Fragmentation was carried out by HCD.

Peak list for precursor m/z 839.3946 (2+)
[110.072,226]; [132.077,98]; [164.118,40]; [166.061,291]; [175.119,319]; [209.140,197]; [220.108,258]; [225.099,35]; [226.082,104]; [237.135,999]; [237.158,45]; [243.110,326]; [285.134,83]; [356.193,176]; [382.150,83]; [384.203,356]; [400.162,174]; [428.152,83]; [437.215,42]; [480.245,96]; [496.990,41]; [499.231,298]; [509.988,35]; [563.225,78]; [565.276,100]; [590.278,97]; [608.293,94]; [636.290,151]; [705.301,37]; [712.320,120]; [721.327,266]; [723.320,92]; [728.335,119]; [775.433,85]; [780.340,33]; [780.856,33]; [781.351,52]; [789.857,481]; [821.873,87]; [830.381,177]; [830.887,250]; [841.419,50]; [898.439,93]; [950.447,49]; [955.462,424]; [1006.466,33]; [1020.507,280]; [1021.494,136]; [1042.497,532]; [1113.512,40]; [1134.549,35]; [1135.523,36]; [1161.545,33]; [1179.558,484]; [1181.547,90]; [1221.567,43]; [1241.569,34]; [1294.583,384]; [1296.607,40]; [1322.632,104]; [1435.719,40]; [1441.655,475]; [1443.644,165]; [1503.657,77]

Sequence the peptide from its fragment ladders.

The precursor ion at m/z 839.3946 carries charge 2+, so its neutral mass is 1676.775 Da.

y ladder from the C-terminus, baseline water + proton = 19.018:
y1 175.119: +156.101 = R
y3 437.215: +262.096 = possibly D + F, or M + M
y4 565.276: +128.061 = Q
y5 728.335: +163.059 = Y
y6 841.419: +113.084 = L/I
y7 898.439: +57.020 = G
y8 955.462: +57.023 = G
y9 1042.497: +87.035 = S
y10 1179.558: +137.061 = H
y11 1294.583: +115.025 = D
y12 1441.655: +147.072 = F
Gap from the last y ion to MH+: 236.13 = possibly H + V

b ladder as read from the N-terminus, with a proton (1.007) as the base:
b2 237.135: +236.128 = possibly H + V
b3 384.203: +147.068 = F
b4 499.231: +115.028 = D
b5 636.290: +137.059 = H
b6 723.320: +87.030 = S
b7 780.340: +57.020 = G
b9 950.447: +170.107 = possibly A + V, or G + L/I
b10 1113.512: +163.065 = Y
b11 1241.569: +128.057 = Q
b13 1503.657: +262.088 = possibly D + F, or M + M
Delta (MH+ - H2O - last b): 156.11 = R

Together the steps give [236.128]FDHSGGLYQ[262.088]R, with each open stretch written as its mass. Any L could be I.

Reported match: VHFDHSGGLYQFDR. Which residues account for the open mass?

VH weighs 236.127, for the gap of 236.128.
FD weighs 262.095, for the gap of 262.088.
Peptide mass: 1676.770 Da (calculated).

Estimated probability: 99%
Marked peaks: 237.135 is b2 | 1042.497 is y9 | 1179.558 is y10 | 789.857 is y13++ | 1441.655 is y12 | 955.462 is y8 | 1294.583 is y11 | 384.203 is b3 | 175.119 is y1 | 499.231 is b4 | 721.327 is y12++ | 830.887 is parent-NH3++ | 110.072 is imm(H) | 209.140 is a2 | 830.381 is parent-H2O++ | 400.162 is internal HFD | 636.290 is b5 | 712.320 is y12-H2O++ | 728.335 is y5 | 565.276 is y4 | 590.278 is y10++ | 608.293 is a5 | 898.439 is y7 | 723.320 is b6 | 285.134 is internal HF | 1503.657 is b13 | 781.351 is y13-NH3++ | 841.419 is y6 | 950.447 is b9 | 437.215 is y3 | 1113.512 is b10 | 225.099 is internal HS | 1241.569 is b11 | 780.340 is b7 | 780.856 is y13-H2O++ | 1161.545 is y10-H2O